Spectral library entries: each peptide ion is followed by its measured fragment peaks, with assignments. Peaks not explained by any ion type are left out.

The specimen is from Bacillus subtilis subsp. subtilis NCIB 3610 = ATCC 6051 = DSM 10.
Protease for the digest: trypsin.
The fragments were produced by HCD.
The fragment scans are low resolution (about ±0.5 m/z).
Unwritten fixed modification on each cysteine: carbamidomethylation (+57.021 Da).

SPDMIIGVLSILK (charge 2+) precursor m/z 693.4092
260.21 21 y2
272.14 15 a3
282.07 13 b3-H2O
300.16 89 b3
355.15 23 y3-H2O
373.11 10 y3
403.13 30 a4
413.16 10 b4-H2O
431.18 67 b4
460.25 22 y4
516.13 32 a5
526.16 15 b5-H2O
544.16 43 b5
573.25 15 y5
650.11 11 y12++
672.35 10 y6
729.41 82 y7
730.37 16 y7 isotope
842.52 100 y8
843.49 32 y8 isotope
955.57 44 y9
956.66 15 y9 isotope
1086.61 13 y10
1087.59 10 y10 isotope
Match confidence: 0.99

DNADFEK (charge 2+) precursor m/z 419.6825
212.15 13 b2-H2O
213.12 19 b2-NH3
230.18 22 b2
258.13 16 y2-H2O
276.22 14 y2
284.07 9 b3-NH3
399.12 8 b4-NH3
410.79 100 parent-H2O++
423.20 32 y3
538.18 17 y4
563.19 5 b5
609.19 31 y5
610.17 8 y5 isotope
674.15 5 b6-H2O
692.17 6 b6
706.26 11 y6-NH3
Match confidence: 0.99

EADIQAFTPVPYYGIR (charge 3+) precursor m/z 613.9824
201.08 16 b2
298.13 7 b3-H2O
316.09 7 b3
384.80 40 y6++
411.19 12 b4-H2O
429.24 7 b4
482.81 15 y8++
508.18 16 y4
539.27 8 b5-H2O
557.13 7 b5
610.35 13 b6-H2O
628.13 9 b6
671.41 17 y5
768.36 100 y6
769.36 21 y6 isotope
858.25 8 b8-H2O
867.25 8 y7
876.56 7 b8
964.48 27 y8
965.45 12 y8 isotope
Match confidence: 0.99

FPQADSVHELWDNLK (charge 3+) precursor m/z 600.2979
217.11 25 a2
374.22 29 y3
432.90 33 b8-H2O++
489.35 29 y4
527.85 40 y8++
551.44 100 y14+++
675.25 28 y5
777.97 20 y13++
788.23 30 y6
826.57 19 y14++
917.38 27 y7
1054.42 17 y8
Match confidence: 0.99

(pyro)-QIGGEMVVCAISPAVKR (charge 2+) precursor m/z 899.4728
282.12 9 b3
303.22 10 y2
339.19 20 b4
440.13 9 a5
468.14 100 b5
469.08 17 b5 isotope
570.33 30 y5
571.38 7 y5 isotope
581.29 6 b6-H2O
599.19 53 b6
657.28 40 y6
658.27 10 y6 isotope
698.21 23 b7
699.20 7 b7 isotope
770.43 20 y7
797.31 8 b8
841.64 29 y8
1001.55 61 y9
1002.64 13 y9 isotope
1100.58 57 y10
1101.65 25 y10 isotope
1199.60 28 y11
Match confidence: 0.99